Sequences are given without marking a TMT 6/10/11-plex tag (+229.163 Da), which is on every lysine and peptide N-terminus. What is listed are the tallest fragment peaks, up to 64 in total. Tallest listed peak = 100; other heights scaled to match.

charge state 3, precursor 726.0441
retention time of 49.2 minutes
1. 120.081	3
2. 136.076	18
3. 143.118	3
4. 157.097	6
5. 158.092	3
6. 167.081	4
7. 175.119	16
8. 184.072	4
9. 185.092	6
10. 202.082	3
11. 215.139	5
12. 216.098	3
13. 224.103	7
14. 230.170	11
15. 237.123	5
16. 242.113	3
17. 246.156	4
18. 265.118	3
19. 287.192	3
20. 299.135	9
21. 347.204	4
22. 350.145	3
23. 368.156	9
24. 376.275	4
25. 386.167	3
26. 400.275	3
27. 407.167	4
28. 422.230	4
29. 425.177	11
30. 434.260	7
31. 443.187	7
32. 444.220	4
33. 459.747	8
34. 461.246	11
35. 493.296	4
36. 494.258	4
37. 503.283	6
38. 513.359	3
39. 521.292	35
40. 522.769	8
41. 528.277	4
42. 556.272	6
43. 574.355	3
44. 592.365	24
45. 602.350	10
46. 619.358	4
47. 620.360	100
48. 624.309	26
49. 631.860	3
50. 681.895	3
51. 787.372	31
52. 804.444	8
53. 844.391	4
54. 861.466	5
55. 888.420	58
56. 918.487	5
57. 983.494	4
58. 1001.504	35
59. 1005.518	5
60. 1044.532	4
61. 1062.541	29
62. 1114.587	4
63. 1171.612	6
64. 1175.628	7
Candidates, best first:
1. GFSVPSGGSGLLTYYNTAR: almost certain, 99%
Elemental formula: C95[13C]4H151N24[15N]O30 | Calculated mass: 2175.1163 Da | Mass error: -2.7 ppm | Protein: Etse (Etse, A0AAU6S4G7) | Residues: 1149-1167 | Neutral mass: 2175.110 Da | Residues the ladder does not order: P5-S6
Interpreted peaks:
y1: 175.119
y2: 246.156
y3: 347.204
y4: 461.246
y5: 624.309
y6: 787.372
y7: 888.420
y8: 1001.504
y9: 1114.587
y10: 1171.612
b1: 287.192
b2: 434.260
b3: 521.292
b4: 620.360
b6: 804.444
b7: 861.466
b8: 918.487
b9: 1005.518
b10: 1062.541
b11: 1175.628
y1-NH3: 158.092
y4-NH3: 444.220
y8-H2O: 983.494
b3-H2O: 503.283
b4-H2O: 602.350
b10-H2O: 1044.532
a3: 493.296
a4: 592.365
int PS-CO: 157.097
int PS-H2O: 167.081
int SGG-H2O: 184.072
int PS: 185.092
int SGG: 202.082
int LT: 215.139
int NT: 216.098
int PSG-H2O: 224.103
int TY-CO: 237.123
int PSG: 242.113
int TY: 265.118
int PSGG: 299.135
int PSGGS: 386.167
int PSGGSG: 443.187
imm F: 120.081
imm Y: 136.076
whole tag: 230.170

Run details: Species: Eriocheir sinensis. Enzyme used for proteolysis: trypsin. Acquisition: HCD on Q Exactive HF.